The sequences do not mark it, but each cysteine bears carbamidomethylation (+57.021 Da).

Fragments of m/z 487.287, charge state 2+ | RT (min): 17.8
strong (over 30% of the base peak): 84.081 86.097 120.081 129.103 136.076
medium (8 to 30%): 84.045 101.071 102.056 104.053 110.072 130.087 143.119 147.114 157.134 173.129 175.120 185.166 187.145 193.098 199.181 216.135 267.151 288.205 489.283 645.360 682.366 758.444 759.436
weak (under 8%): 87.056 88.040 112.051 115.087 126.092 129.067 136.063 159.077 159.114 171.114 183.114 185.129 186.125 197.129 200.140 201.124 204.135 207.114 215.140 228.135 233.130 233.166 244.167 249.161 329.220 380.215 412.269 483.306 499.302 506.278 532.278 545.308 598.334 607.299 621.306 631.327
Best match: KSLLIDER
ID confidence: 35%
Runners-up: SKILEDLR, probability 25%; other, probability 40%
Precursor neutral mass: 972.559 Da
Explained peaks (top candidate): 84.05 = immonium E-H2O; 84.08 = immonium K-NH3; 86.10 = immonium L/I; 88.04 = immonium D; 102.06 = immonium E; 175.12 = y1; 216.14 = b2; 329.22 = b3; 532.28 = y4; 645.36 = y5; 758.44 = y6

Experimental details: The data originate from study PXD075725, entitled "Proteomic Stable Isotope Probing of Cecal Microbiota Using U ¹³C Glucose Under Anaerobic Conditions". Conditions of this sample: organism: mouse cecal microbiota; treatment: 100% U-13C glucose labelling; medium: deoxygenated M9 medium with 0.3 g/L sodium thioglycolate; setting: anaerobic incubation. Digestion: trypsin. MS2 spectra: HCD, acquired on Orbitrap Fusion Lumos.